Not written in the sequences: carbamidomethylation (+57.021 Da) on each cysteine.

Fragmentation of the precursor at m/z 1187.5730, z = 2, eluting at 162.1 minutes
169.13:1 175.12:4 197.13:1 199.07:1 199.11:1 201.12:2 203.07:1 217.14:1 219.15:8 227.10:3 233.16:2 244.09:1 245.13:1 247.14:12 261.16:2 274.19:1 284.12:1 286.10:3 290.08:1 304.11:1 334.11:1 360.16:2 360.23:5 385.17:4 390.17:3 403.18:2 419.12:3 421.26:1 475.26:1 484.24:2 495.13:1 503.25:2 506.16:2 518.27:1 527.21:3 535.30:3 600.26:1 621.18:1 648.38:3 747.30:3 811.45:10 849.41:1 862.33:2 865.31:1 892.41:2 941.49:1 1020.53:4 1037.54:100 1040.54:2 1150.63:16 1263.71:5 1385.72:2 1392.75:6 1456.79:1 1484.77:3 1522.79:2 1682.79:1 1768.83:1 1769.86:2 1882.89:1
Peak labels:
| m/z | ion |
|---|---|
| 175.12 | y1 +R |
| 274.19 | y2 +V |
| 421.26 | y3 +F |
| 535.30 | y4 +N |
| 648.38 | y5 +L |
| 811.45 | y6 +Y |
| 1037.54 | y8 +PE |
| 1150.63 | y9 +I |
| 1263.71 | y10 +L |
| 1392.75 | y11 +E |
| 247.14 | b2 +VF |
| 360.23 | b3 +I |
| 518.27 | y4-NH3 |
| 219.15 | a2 |
| 199.11 | internal PE-CO |
| 203.07 | internal DS |
| 217.14 | internal IM-CO |
| 227.10 | internal PE |
| 233.16 | internal FI-CO |
| 245.13 | internal IM |
| 261.16 | internal FI |
| 290.08 | internal CE |
| 334.11 | internal MDS |
| 360.16 | internal IMD |
| 390.17 | internal PEY |
| 419.12 | internal CEE |
| 503.25 | internal IPEY |
| 506.16 | internal SCEE |
Sequence: VFIMDSCEELIPEYLNFVR - very strong, 99%
Elemental formula: C108H164N24O32S2; Cleavages seen: 12 of 18; Precursor neutral mass: 2373.131 Da; Residues the ladder does not order: V1-F2, M4-E8, P12-E13

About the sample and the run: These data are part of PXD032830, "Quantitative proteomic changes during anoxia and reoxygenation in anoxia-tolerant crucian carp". Sample conditions: organism: Carassius carassius. Proteolysis: trypsin. Spectra from Q Exactive.